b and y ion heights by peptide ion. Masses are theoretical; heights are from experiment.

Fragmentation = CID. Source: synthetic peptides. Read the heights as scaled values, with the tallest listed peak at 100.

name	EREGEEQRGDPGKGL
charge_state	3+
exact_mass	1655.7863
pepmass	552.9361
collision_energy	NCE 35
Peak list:
#1 peak 189.123 1 [y2]
#2 peak 317.218 2 [y3]
#3 peak 322.174 1 [y7 2+]
#4 peak 464.254 7 [y9 2+]
#5 peak 471.293 54 [y5]
#6 peak 472.215 12 [b4]
#7 peak 507.734 1 [b8 2+]
#8 peak 528.775 6 [y10 2+]
#9 peak 586.320 2 [y6]
#10 peak 593.297 100 [y11 2+]
#11 peak 601.258 2 [b5]
#12 peak 642.284 2 [b11 2+]
#13 peak 670.795 18 [b12 2+]
#14 peak 730.300 7 [b6]
#15 peak 734.842 19 [b13 2+]
$$$$

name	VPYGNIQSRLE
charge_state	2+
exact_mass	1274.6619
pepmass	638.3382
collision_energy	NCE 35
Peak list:
#1 peak 197.128 2 [b2]
#2 peak 261.145 4 [y2]
#3 peak 360.192 3 [b3]
#4 peak 417.246 6 [y3]
#5 peak 458.746 2 [y8 2+]
#6 peak 504.278 12 [y4]
#7 peak 508.270 15 [b9 2+]
#8 peak 531.256 5 [b5]
#9 peak 540.278 6 [y9 2+]
#10 peak 564.812 14 [b10 2+]
#11 peak 588.804 100 [y10 2+]
#12 peak 632.336 8 [y5]
#13 peak 745.420 7 [y6]
#14 peak 772.399 3 [b7]
#15 peak 859.463 6 [y7]
#16 peak 916.485 21 [y8]
#17 peak 1015.532 2 [b9]
#18 peak 1079.548 16 [y9]
#19 peak 1176.601 2 [y10]
$$$$

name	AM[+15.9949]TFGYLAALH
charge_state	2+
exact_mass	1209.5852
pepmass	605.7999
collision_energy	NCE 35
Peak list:
#1 peak 219.080 21 [b2]
#2 peak 269.161 5 [y2]
#3 peak 320.127 15 [b3]
#4 peak 340.198 21 [y3]
#5 peak 411.235 26 [y4]
#6 peak 467.196 13 [b4]
#7 peak 496.764 3 [y9 2+]
#8 peak 524.319 33 [y5]
#9 peak 570.281 10 [y10 2+]
#10 peak 687.281 28 [b6]
#11 peak 744.404 74 [y7]
#12 peak 800.365 13 [b7]
#13 peak 871.402 13 [b8]
#14 peak 891.472 51 [y8]
#15 peak 942.439 5 [b9]
#16 peak 992.520 100 [y9]
#17 peak 1055.523 8 [b10]
$$$$

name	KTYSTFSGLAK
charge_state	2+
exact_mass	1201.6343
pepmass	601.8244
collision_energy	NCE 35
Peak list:
#1 peak 218.150 5 [y2]
#2 peak 230.150 6 [b2]
#3 peak 331.234 4 [y3]
#4 peak 388.255 4 [y4]
#5 peak 393.213 3 [b3]
#6 peak 475.287 8 [y5]
#7 peak 480.245 2 [b4]
#8 peak 528.772 3 [b10 2+]
#9 peak 537.777 1 [y10 2+]
#10 peak 581.293 3 [b5]
#11 peak 622.356 13 [y6]
#12 peak 723.404 18 [y7]
#13 peak 728.361 3 [b6]
#14 peak 810.436 36 [y8]
#15 peak 815.393 5 [b7]
#16 peak 872.415 4 [b8]
#17 peak 973.499 73 [y9]
#18 peak 985.499 11 [b9]
#19 peak 1056.536 33 [b10]
#20 peak 1074.547 100 [y10]
$$$$

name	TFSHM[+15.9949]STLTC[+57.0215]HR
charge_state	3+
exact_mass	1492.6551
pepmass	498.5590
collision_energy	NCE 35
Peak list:
#1 peak 156.593 1 [y2 2+]
#2 peak 175.119 2 [y1]
#3 peak 236.608 2 [y3 2+]
#4 peak 249.123 11 [b2]
#5 peak 287.132 4 [y4 2+]
#6 peak 312.178 4 [y2]
#7 peak 336.155 1 [b3]
#8 peak 343.674 4 [y5 2+]
#9 peak 394.198 3 [y6 2+]
#10 peak 404.668 2 [b7 2+]
#11 peak 437.714 2 [y7 2+]
#12 peak 461.210 3 [b8 2+]
#13 peak 472.209 15 [y3]
#14 peak 473.214 4 [b4]
#15 peak 511.231 3 [y8 2+]
#16 peak 511.734 2 [b9 2+]
#17 peak 573.256 25 [y4]
#18 peak 579.761 8 [y9 2+]
#19 peak 591.750 8 [b10 2+]
#20 peak 620.250 1 [b5]
#21 peak 623.277 100 [y10 2+]
#22 peak 660.279 2 [b11 2+]
#23 peak 686.340 6 [y5]
#24 peak 696.811 6 [y11 2+]
#25 peak 787.388 1 [y6]
#26 peak 808.329 4 [b7]
#27 peak 921.413 2 [b8]
$$$$

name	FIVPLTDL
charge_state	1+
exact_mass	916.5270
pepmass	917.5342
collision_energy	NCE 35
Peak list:
#1 peak 348.177 2 [y3]
#2 peak 558.313 100 [y5]
#3 peak 570.365 4 [b5]
#4 peak 657.382 14 [y6]
#5 peak 671.413 9 [b6]
#6 peak 786.440 7 [b7]
$$$$

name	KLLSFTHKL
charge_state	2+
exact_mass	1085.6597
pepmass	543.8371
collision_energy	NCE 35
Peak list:
#1 peak 242.186 5 [b2]
#2 peak 260.197 9 [y2]
#3 peak 355.270 5 [b3]
#4 peak 397.256 4 [y3]
#5 peak 414.242 2 [b7 2+]
#6 peak 423.248 1 [y7 2+]
#7 peak 442.302 2 [b4]
#8 peak 478.290 100 [b8 2+]
#9 peak 479.790 8 [y8 2+]
#10 peak 498.303 6 [y4]
#11 peak 589.371 3 [b5]
#12 peak 645.372 4 [y5]
#13 peak 690.419 3 [b6]
#14 peak 732.404 15 [y6]
#15 peak 827.477 25 [b7]
#16 peak 845.488 25 [y7]
#17 peak 958.572 17 [y8]
$$$$

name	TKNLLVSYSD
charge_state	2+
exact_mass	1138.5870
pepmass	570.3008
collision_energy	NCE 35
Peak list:
#1 peak 221.077 13 [y2]
#2 peak 230.150 2 [b2]
#3 peak 384.140 6 [y3]
#4 peak 457.277 16 [b4]
#5 peak 460.266 2 [b8 2+]
#6 peak 471.172 47 [y4]
#7 peak 503.782 9 [b9 2+]
#8 peak 519.777 1 [y9 2+]
#9 peak 669.429 100 [b6]
#10 peak 683.325 7 [y6]
#11 peak 756.461 7 [b7]
#12 peak 796.409 1 [y7]
#13 peak 910.452 4 [y8]
#14 peak 919.525 8 [b8]
#15 peak 1006.557 2 [b9]
$$$$

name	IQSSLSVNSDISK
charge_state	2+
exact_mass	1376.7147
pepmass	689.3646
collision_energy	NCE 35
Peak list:
#1 peak 234.145 4 [y2]
#2 peak 242.150 22 [b2]
#3 peak 329.182 6 [b3]
#4 peak 347.229 4 [y3]
#5 peak 416.214 3 [b4]
#6 peak 462.256 5 [y4]
#7 peak 529.298 12 [b5]
#8 peak 549.288 8 [y5]
#9 peak 616.330 3 [b6]
#10 peak 632.823 10 [y12 2+]
#11 peak 663.331 23 [y6]
#12 peak 715.398 3 [b7]
#13 peak 762.399 14 [y7]
#14 peak 829.441 2 [b8]
#15 peak 849.431 62 [y8]
#16 peak 962.515 13 [y9]
#17 peak 1031.500 4 [b10]
#18 peak 1049.547 17 [y10]
#19 peak 1136.579 100 [y11]
#20 peak 1144.584 4 [b11]
#21 peak 1231.616 2 [b12]
$$$$

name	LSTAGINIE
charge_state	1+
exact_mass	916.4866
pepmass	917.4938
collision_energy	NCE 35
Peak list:
#1 peak 375.187 3 [y3]
#2 peak 430.230 3 [b5]
#3 peak 488.271 2 [y4]
#4 peak 543.314 18 [b6]
#5 peak 545.293 6 [y5]
#6 peak 616.330 11 [y6]
#7 peak 657.357 27 [b7]
#8 peak 717.378 26 [y7]
#9 peak 770.441 100 [b8]
#10 peak 804.410 3 [y8]
$$$$

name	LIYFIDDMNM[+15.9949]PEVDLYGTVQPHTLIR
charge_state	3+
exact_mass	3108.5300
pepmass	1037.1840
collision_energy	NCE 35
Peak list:
#1 peak 368.727 1 [y6 2+]
#2 peak 390.239 4 [b3]
#3 peak 401.287 10 [y3]
#4 peak 482.290 4 [y8 2+]
#5 peak 502.335 2 [y4]
#6 peak 537.307 10 [b4]
#7 peak 561.325 8 [y10 2+]
#8 peak 639.394 4 [y5]
#9 peak 642.857 5 [y11 2+]
#10 peak 650.391 7 [b5]
#11 peak 699.399 1 [y12 2+]
#12 peak 736.446 23 [y6]
#13 peak 756.912 5 [y13 2+]
#14 peak 765.418 5 [b6]
#15 peak 806.446 9 [y14 2+]
#16 peak 864.505 15 [y7]
#17 peak 880.445 7 [b7]
#18 peak 919.494 63 [y16 2+]
#19 peak 963.573 12 [y8]
#20 peak 993.012 24 [y17 2+]
#21 peak 1011.486 6 [b8]
#22 peak 1064.621 3 [y9]
#23 peak 1115.553 23 [y19 2+]
#24 peak 1121.643 10 [y10]
#25 peak 1125.529 4 [b9]
#26 peak 1173.067 34 [y20 2+]
#27 peak 1230.580 100 [y21 2+]
#28 peak 1272.564 20 [b10]
#29 peak 1284.706 8 [y11]
#30 peak 1287.122 20 [y22 2+]
#31 peak 1304.609 3 [b22 2+]
#32 peak 1355.132 4 [b23 2+]
#33 peak 1360.657 43 [y23 2+]
#34 peak 1369.617 2 [b11]
#35 peak 1397.790 5 [y12]
#36 peak 1411.674 2 [b24 2+]
#37 peak 1442.188 18 [y24 2+]
#38 peak 1498.659 4 [b12]
#39 peak 1512.817 3 [y13]
#40 peak 1597.728 5 [b13]
#41 peak 1611.885 2 [y14]
#42 peak 1712.755 1 [b14]
#43 peak 1837.981 1 [y16]
$$$$

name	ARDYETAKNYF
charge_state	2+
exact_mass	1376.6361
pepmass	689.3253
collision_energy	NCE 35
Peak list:
#1 peak 228.146 3 [b2]
#2 peak 329.150 12 [y2]
#3 peak 343.172 15 [b3]
#4 peak 372.190 1 [y6 2+]
#5 peak 443.193 5 [y3]
#6 peak 468.233 8 [b8 2+]
#7 peak 506.236 8 [b4]
#8 peak 525.254 64 [b9 2+]
#9 peak 571.287 17 [y4]
#10 peak 575.756 4 [y9 2+]
#11 peak 606.786 97 [b10 2+]
#12 peak 635.278 47 [b5]
#13 peak 642.325 7 [y5]
#14 peak 736.326 24 [b6]
#15 peak 743.372 11 [y6]
#16 peak 807.363 87 [b7]
#17 peak 872.415 2 [y7]
#18 peak 935.458 100 [b8]
#19 peak 1035.478 9 [y8]
#20 peak 1049.501 15 [b9]
#21 peak 1150.505 3 [y9]
$$$$